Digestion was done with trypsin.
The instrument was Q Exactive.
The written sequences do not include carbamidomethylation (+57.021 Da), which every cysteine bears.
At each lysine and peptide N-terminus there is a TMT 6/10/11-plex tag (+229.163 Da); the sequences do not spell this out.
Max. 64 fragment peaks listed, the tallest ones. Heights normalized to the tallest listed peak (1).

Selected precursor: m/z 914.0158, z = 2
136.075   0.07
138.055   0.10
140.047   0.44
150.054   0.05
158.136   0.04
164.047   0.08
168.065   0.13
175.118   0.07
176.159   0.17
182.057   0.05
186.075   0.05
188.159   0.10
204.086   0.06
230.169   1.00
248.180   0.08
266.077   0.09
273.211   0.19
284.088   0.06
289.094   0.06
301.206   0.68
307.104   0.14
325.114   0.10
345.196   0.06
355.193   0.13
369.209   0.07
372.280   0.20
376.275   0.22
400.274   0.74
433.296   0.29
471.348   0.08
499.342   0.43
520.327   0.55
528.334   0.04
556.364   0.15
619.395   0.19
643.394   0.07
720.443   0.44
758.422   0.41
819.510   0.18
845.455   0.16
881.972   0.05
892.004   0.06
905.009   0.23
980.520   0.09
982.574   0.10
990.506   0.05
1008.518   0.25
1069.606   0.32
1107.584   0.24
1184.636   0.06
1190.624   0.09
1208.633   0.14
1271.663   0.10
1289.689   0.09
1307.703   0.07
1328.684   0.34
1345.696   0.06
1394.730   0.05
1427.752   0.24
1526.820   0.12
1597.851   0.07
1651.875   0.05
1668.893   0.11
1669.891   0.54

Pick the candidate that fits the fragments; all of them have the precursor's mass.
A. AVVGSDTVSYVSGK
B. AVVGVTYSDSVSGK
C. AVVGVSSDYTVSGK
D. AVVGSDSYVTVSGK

AVVGSDSYVTVSGK, labeled D. Matches (b and y ions) = 19 for A, 15 for B, 17 for C and 25 for D.

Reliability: 0.99
Peak identities:
  376.28 y1
  433.30 y2
  520.33 y3
  619.40 y4
  720.44 y5
  819.51 y6
  982.57 y7
  1069.61 y8
  1184.64 y9
  1271.66 y10
  1328.68 y11
  1427.75 y12
  1526.82 y13
  301.21 b1
  400.27 b2
  499.34 b3
  556.36 b4
  643.39 b5
  758.42 b6
  845.46 b7
  1008.52 b8
  1107.58 b9
  1208.63 b10
  1307.70 b11
  1394.73 b12
  990.51 b8-H2O
  1190.62 b10-H2O
  1289.69 b11-H2O
  273.21 a1
  372.28 a2
  471.35 a3
  980.52 a8
  905.01 p-H2O^2
  136.08 immonium Y
  230.17 cleaved tag